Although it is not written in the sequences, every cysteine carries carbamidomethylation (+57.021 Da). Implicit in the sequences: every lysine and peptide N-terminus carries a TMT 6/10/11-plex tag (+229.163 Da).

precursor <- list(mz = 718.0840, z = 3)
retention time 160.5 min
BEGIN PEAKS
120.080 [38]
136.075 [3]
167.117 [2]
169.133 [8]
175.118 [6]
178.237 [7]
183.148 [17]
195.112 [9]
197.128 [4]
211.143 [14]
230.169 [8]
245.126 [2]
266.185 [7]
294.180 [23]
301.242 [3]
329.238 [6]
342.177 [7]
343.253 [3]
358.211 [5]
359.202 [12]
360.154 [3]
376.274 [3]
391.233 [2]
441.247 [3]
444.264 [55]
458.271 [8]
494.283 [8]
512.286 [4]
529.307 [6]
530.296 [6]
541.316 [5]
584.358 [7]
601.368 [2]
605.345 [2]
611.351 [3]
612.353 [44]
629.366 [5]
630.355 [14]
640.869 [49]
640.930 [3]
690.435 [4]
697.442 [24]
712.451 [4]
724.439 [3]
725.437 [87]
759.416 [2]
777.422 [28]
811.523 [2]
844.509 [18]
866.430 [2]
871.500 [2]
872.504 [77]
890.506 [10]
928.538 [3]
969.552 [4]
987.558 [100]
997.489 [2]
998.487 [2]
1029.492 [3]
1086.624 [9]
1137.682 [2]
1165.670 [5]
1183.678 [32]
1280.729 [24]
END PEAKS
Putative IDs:
  VDPALFPPVPLFTAVPSR - 99%
Calculated monoisotopic mass: 2151.2295 Da | Protein: Mannosyl-oligosaccharide glucosidase (MOGS, A0ABI7Y258) | Measured neutral mass: 2151.230 Da | Order not fixed by the main ion series: P16-S17
Explained peaks: [(175.118, "y1"), (359.202, "y3"), (458.271, "y4"), (529.307, "y5"), (630.355, "y6"), (777.422, "y7"), (890.506, "y8"), (987.558, "y9"), (494.283, "y9^2+"), (1086.624, "y10"), (1183.678, "y11"), (1280.729, "y12"), (640.869, "y12^2+"), (329.238, "b1"), (444.264, "b2"), (541.316, "b3"), (612.353, "b4"), (725.437, "b5"), (872.504, "b6"), (969.552, "b7"), (1165.670, "b9"), (245.126, "y2-17"), (342.177, "y3-17"), (441.247, "y4-17"), (512.286, "y5-17"), (759.416, "y7-18"), (301.242, "a1"), (584.358, "a4"), (697.442, "a5"), (844.509, "a6"), (1137.682, "a9"), (167.117, "PP-28 internal"), (169.133, "PV-28 internal"), (183.148, "PL-28 internal"), (195.112, "PP internal"), (197.128, "PV internal"), (211.143, "PL internal"), (294.180, "PPV internal"), (358.211, "LFP internal"), (391.233, "PPVP internal"), (530.296, "PLFTA internal"), (629.366, "PLFTAV internal"), (120.080, "imm. F"), (230.169, "tag ion")]

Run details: The sample material stems from Felis catus. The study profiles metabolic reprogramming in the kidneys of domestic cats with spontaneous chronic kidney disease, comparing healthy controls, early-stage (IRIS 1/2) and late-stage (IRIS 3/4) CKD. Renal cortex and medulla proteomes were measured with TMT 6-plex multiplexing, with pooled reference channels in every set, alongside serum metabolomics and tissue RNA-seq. The sample: material: kidney cortex. The peptides come from proteins digested with trypsin. The instrument used was Orbitrap Fusion Lumos.